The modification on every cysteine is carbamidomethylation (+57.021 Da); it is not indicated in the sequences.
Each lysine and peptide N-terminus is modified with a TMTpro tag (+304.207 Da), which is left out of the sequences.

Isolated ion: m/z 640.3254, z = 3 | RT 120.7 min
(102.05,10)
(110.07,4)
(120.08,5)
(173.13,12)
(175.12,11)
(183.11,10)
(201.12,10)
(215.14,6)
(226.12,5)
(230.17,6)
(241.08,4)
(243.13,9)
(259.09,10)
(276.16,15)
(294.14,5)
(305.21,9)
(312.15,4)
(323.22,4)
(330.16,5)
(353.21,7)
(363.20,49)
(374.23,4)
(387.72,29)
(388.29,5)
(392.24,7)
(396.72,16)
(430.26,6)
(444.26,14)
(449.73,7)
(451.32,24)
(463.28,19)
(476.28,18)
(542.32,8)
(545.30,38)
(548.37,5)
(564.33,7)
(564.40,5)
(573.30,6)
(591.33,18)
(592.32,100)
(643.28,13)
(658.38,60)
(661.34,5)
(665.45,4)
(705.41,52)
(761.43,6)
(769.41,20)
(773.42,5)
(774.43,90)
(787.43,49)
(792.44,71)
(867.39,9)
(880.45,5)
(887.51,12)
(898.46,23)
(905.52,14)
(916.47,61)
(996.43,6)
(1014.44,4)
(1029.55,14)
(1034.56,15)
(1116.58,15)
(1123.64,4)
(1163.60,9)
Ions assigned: 592.32 = b3, 774.43 = b5-H2O, 792.44 = b5, 916.47 = y8-H3PO4, 658.38 = y6-H3PO4, 705.41 = b4, 787.43 = y7-H3PO4, 363.20 = y3, 545.30 = y5-H3PO4, 463.28 = b2, 476.28 = y4, 1034.56 = b7, 276.16 = y2, 1116.58 = y10-H3PO4, 905.52 = b6, 1029.55 = y9-H3PO4, 643.28 = y5, 887.51 = b6-H2O, 173.13 = LS-CO internal, 175.12 = y1, 102.05 = imm(E), 183.11 = LS-H2O internal, 259.09 = EE internal, 201.12 = LS internal, 305.21 = whole tag, 243.13 = EL internal, 1163.60 = b8, 867.39 = y7-H2O, 392.24 = b1, 564.33 = a3, 215.14 = EL-CO internal, 996.43 = y8-H2O, 330.16 = ELS internal, 1014.44 = y8, 312.15 = ELS-H2O internal, 241.08 = EE-H2O internal
Peptide matches:
1. SAELSLEELS[Phospho]ISTR - 0.99
Modifications: phosphorylation on S10
Monoisotopic mass: 1917.9621 Da
Precursor mass error: -4.0 ppm
Share of listed intensity explained: 77%
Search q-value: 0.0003

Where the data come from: Recorded for this sample: fraction: 6. Enzyme: trypsin. Fragmentation method: HCD.